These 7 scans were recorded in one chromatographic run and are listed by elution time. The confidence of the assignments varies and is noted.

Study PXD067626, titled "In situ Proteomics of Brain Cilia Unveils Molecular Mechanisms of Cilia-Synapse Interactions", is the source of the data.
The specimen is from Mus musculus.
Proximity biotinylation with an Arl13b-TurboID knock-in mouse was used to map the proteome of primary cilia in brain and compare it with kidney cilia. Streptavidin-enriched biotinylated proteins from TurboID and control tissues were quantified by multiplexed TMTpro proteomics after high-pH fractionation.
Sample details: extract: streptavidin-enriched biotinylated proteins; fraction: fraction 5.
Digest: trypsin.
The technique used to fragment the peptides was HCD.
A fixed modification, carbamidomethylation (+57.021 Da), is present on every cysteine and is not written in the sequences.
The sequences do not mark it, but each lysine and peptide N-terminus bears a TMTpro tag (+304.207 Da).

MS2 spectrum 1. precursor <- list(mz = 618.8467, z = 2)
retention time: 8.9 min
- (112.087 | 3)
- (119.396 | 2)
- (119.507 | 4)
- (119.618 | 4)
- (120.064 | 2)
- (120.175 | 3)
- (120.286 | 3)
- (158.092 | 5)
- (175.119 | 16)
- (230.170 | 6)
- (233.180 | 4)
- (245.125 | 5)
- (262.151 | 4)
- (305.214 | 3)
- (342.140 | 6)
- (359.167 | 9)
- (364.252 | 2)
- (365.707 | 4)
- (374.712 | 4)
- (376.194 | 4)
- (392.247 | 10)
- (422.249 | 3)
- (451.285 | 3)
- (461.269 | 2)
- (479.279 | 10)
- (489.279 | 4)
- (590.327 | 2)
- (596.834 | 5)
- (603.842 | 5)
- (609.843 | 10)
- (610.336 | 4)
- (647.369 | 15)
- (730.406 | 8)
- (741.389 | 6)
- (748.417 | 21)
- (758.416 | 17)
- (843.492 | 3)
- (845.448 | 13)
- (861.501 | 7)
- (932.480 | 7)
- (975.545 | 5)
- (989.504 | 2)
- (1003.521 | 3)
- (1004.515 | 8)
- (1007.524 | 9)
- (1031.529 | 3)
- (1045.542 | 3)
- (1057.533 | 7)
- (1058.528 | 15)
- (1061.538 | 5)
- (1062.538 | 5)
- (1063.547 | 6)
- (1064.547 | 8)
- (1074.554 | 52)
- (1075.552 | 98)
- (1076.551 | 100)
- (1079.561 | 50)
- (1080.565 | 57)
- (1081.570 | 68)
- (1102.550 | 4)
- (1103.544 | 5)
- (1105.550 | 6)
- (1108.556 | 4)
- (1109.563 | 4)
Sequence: SSPATLNSR
Confidence: 0.99
Marked peaks: 112.087: Imm-R-NH3; 158.092: y1-NH3; 175.119: y1; 245.125: y2-NH3; 262.151: y2; 305.214: cleaved tag; 359.167: y3-NH3; 364.252: a1; 376.194: y3; 392.247: b1; 451.285: a2; 461.269: b2-H2O; 479.279: b2; 489.279: y4; 590.327: y5; 609.843: prec-H2O^2+; 610.336: prec-NH3^2+; 647.369: b4; 730.406: b5-H2O; 741.389: y7-NH3; 748.417: b5; 758.416: y7; 843.492: b6-H2O; 845.448: y8; 861.501: b6; 975.545: b7; 1045.542: b8-NH3

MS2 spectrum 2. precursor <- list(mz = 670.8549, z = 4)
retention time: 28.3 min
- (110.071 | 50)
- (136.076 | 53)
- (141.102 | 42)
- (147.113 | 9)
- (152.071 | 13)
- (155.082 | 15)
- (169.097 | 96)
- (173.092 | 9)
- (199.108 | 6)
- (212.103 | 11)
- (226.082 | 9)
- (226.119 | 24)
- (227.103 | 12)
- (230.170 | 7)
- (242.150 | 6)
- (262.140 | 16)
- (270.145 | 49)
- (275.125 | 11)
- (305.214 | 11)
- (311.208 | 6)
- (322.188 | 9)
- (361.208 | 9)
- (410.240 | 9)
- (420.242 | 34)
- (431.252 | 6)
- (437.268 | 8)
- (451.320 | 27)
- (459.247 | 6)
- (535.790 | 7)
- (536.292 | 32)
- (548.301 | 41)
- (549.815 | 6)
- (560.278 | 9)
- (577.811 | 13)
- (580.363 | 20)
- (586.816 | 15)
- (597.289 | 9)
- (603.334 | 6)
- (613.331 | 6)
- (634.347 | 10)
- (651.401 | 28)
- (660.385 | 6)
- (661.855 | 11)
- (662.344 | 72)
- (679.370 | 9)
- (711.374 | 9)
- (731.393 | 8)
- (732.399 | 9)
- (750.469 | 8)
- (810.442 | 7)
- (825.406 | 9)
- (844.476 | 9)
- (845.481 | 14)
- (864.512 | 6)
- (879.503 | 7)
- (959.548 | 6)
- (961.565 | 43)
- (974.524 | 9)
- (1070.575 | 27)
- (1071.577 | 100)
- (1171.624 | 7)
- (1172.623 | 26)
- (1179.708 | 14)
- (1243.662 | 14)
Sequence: unidentified

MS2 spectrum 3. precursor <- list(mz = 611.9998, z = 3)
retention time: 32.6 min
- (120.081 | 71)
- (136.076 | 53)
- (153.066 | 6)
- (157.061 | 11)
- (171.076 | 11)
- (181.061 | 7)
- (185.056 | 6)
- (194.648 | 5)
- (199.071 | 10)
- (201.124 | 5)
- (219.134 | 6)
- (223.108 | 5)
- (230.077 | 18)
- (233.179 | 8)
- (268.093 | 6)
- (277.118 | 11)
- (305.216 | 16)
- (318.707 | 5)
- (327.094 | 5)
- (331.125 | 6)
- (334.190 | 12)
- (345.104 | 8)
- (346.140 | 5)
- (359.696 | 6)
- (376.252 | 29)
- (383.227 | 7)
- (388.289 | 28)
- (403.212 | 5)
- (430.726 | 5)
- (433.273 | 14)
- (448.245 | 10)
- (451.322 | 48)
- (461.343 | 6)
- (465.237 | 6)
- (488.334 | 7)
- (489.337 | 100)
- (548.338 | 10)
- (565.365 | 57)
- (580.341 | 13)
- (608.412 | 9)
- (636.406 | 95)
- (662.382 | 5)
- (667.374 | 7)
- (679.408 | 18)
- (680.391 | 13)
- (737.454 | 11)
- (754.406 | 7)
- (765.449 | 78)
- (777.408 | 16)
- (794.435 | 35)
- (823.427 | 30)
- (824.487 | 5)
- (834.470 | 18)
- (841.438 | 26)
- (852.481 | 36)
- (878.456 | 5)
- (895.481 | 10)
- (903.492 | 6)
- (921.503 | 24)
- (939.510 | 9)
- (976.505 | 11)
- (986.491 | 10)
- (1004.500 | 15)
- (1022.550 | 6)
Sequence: ALFESSTNN[Deamidated]NK
Confidence: 0.65
Other contenders: ALFESSTN[Deamidated]NNK 0.30
Marked peaks (best match): 120.081: Imm-F; 230.077: int NN[Deamidated]; 277.118: int FE; 305.216: cleaved tag; 331.125: int TNN[Deamidated]; 376.252: b1; 448.245: y5^2+; 451.322: y1; 461.343: a2; 489.337: b2; 548.338: y2-NH3; 565.365: y2; 608.412: a3; 636.406: b3; 662.382: y3-H2O; 680.391: y3; 737.454: a4; 765.449: b4; 777.408: y4-NH3; 794.435: y4; 824.487: a5; 834.470: b5-H2O; 852.481: b5; 878.456: y5-NH3; 895.481: y5; 921.503: b6-H2O; 939.510: b6; 1022.550: b7-H2O

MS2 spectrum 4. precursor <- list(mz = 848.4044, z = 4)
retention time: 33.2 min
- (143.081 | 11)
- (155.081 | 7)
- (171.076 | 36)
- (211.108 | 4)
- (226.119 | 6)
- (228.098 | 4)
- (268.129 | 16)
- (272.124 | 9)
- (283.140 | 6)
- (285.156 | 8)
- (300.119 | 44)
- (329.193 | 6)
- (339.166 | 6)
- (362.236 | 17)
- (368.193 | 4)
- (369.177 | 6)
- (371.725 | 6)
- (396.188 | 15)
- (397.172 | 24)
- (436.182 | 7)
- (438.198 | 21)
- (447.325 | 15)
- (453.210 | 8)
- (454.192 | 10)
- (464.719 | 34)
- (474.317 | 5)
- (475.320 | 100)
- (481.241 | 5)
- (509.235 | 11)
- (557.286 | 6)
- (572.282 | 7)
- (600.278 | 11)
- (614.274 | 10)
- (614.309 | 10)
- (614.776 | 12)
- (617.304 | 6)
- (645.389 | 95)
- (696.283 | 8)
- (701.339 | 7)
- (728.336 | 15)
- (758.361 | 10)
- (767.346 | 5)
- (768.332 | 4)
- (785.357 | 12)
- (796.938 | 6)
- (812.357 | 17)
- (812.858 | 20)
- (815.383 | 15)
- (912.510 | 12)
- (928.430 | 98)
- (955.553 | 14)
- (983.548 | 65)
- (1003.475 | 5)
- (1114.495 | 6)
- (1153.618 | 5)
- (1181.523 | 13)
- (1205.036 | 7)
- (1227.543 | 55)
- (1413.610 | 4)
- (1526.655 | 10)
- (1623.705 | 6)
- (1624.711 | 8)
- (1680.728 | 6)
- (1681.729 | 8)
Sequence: GLP[Oxidation]GPP[Oxidation]GAP[Oxidation]GPQGFQGPP[Oxidation]GEP[Oxidation]GEP[Oxidation]GGSGPMGPR
Confidence: 0.70
Other contenders: something unlisted 0.30
Marked peaks: 143.081: int P[Oxidation]G-CO; 155.081: int GP; 171.076: int P[Oxidation]G; 211.108: int PP[Oxidation]; 226.119: int PQ; 228.098: int P[Oxidation]GG; 268.129: int P[Oxidation]GP; 283.140: int GPQ; 300.119: int P[Oxidation]GE; 329.193: y3; 339.166: int PP[Oxidation]GA; 362.236: b1; 396.188: int P[Oxidation]GPQ; 397.172: int PP[Oxidation]GE; 438.198: int P[Oxidation]GPP[Oxidation]G; 447.325: a2; 453.210: int P[Oxidation]GPQG; 464.719: y10^2+; 475.320: b2; 509.235: int P[Oxidation]GPP[Oxidation]GA; 557.286: y5; 600.278: int P[Oxidation]GPQGF; 614.274: y13^2+; 614.309: y6; 614.776: y13^2+ M+1; 645.389: b4; 701.339: y7; 758.361: y8; 812.357: y17^2+; 812.858: y17^2+ M+1; 815.383: y9; 912.510: b7; 928.430: y10; 955.553: a8; 983.548: b8; 1114.495: y12; 1153.618: b10; 1227.543: y13; 1413.610: y15; 1526.655: y16; 1623.705: y17; 1624.711: y17 M+1; 1680.728: y18; 1681.729: y18 M+1

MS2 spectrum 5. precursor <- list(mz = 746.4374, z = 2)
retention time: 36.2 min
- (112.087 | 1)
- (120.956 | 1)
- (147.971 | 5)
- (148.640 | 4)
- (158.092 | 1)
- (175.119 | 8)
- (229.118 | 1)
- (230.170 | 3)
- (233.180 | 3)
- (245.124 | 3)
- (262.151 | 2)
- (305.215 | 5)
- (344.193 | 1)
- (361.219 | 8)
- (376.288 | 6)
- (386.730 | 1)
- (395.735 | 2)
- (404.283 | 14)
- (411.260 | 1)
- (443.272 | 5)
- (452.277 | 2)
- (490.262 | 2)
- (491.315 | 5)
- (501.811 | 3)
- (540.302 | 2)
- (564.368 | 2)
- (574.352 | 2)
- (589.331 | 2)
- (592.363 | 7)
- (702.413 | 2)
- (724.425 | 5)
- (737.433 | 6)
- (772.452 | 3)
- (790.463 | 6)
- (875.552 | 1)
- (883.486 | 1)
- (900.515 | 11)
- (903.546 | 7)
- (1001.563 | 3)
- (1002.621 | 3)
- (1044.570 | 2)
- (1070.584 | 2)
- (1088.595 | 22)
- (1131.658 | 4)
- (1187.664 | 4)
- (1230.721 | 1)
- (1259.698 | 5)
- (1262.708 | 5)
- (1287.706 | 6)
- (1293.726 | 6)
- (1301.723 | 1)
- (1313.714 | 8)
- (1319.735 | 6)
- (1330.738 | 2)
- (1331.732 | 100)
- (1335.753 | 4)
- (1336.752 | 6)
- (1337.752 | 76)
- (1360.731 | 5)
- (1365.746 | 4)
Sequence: VSTPTLVEVSR
Confidence: 0.99
Marked peaks: 112.087: Imm-R-NH3; 158.092: y1-NH3; 175.119: y1; 245.124: y2-NH3; 262.151: y2; 305.215: cleaved tag; 344.193: y3-NH3; 361.219: y3; 376.288: a1; 404.283: b1; 411.260: int PTLV; 490.262: y4; 491.315: b2; 540.302: int PTLVE; 564.368: a3; 574.352: b3-H2O; 589.331: y5; 592.363: b3; 702.413: y6; 737.433: prec-H2O^2+; 772.452: b5-H2O; 790.463: b5; 875.552: a6; 883.486: y8-NH3; 900.515: y8; 903.546: b6; 1001.563: y9; 1002.621: b7; 1070.584: y10-H2O; 1088.595: y10; 1131.658: b8; 1230.721: b9

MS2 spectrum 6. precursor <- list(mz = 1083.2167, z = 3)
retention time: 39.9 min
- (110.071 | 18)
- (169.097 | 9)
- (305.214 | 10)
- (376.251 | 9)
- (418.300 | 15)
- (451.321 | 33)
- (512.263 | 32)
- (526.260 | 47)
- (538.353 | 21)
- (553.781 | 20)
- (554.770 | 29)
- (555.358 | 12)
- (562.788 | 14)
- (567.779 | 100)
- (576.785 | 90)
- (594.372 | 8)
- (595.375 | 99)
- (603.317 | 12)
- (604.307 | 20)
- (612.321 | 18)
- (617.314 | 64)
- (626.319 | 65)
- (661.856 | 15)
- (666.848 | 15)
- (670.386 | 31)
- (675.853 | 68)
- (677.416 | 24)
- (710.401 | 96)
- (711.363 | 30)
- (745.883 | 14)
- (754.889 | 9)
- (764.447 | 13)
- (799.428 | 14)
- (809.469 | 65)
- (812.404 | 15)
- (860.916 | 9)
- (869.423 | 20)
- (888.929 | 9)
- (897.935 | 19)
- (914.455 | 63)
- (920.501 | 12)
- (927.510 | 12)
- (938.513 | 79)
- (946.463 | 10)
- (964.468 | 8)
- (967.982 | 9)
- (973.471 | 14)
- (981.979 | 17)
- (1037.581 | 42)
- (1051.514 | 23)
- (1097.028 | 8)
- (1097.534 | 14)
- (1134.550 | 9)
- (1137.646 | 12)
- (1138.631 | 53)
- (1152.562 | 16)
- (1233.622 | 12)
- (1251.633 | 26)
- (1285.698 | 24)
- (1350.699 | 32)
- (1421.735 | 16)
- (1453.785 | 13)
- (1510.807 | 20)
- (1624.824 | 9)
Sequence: LHDEDHTVVASNN[Deamidated]GPAFTVEVDGSK
Confidence: 0.50
Other contenders: LHDEDHTVVASN[Deamidated]NGPAFTVEVDGSK 0.45
Marked peaks (best match): 110.071: Imm-H; 169.097: int PA; 305.214: cleaved tag; 418.300: b1; 451.321: y1; 526.260: b6^2+; 538.353: y2; 555.358: b2; 567.779: b7-H2O^2+; 576.785: b7^2+; 595.375: y3; 617.314: b8-H2O^2+; 626.319: b8^2+; 666.848: b9-H2O^2+; 670.386: b3; 675.853: b9^2+; 710.401: y4; 745.883: b11-H2O^2+; 754.889: b11^2+; 799.428: b4; 809.469: y5; 860.916: b13-NH3^2+; 869.423: b13^2+; 888.929: b14-H2O^2+; 897.935: b14^2+; 914.455: b5; 920.501: y6-H2O; 938.513: y6; 946.463: b15^2+; 973.471: b16-NH3^2+; 981.979: b16^2+; 1037.581: y7; 1051.514: b6; 1097.028: b18-H2O^2+; 1097.534: b18-NH3^2+; 1134.550: b7-H2O; 1138.631: y8; 1152.562: b7; 1233.622: b8-H2O; 1251.633: b8; 1285.698: y9; 1350.699: b9; 1421.735: b10; 1453.785: y11; 1510.807: y12

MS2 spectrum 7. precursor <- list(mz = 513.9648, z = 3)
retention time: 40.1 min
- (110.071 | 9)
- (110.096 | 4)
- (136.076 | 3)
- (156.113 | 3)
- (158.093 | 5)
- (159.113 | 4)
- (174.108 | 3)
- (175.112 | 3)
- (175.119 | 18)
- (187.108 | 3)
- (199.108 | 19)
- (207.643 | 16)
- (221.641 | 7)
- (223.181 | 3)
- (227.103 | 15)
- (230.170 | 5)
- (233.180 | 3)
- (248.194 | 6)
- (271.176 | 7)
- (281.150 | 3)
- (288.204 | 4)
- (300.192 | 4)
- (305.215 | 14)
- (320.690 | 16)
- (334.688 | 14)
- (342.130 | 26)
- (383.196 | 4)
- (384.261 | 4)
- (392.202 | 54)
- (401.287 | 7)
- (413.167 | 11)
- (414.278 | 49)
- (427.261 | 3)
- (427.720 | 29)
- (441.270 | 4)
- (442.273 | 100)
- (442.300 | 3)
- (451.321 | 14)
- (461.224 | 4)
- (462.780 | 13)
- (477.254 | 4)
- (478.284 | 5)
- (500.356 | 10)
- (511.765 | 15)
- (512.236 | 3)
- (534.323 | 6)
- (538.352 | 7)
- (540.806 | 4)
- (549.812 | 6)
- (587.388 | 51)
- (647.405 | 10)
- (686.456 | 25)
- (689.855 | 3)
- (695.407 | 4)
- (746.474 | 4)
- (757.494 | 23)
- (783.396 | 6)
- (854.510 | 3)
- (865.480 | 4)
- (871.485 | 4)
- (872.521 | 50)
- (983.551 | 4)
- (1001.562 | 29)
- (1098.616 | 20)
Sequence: HPEDAVSVLLR
Confidence: 0.75
Other contenders: something unlisted 0.25
Marked peaks: 110.071: Imm-H; 158.093: y1-NH3; 159.113: int VS-CO; 175.119: y1; 187.108: int VS; 199.108: int PE-CO; 221.641: b1^2+; 227.103: int PE; 271.176: y2-NH3; 288.204: y2; 300.192: int SVL; 305.215: cleaved tag; 334.688: b3^2+; 342.130: int PED; 383.196: b4-H2O^2+; 384.261: y3-NH3; 392.202: b4^2+; 401.287: y3; 413.167: int PEDA; 414.278: a1; 427.720: b5^2+; 442.273: b1; 477.254: b6^2+; 500.356: y4; 511.765: b7-H2O^2+; 512.236: int PEDAV; 540.806: y10-H2O^2+; 549.812: y10^2+; 587.388: y5; 686.456: y6; 757.494: y7; 783.396: b4; 854.510: y8-H2O; 872.521: y8; 983.551: y9-H2O; 1001.562: y9; 1098.616: y10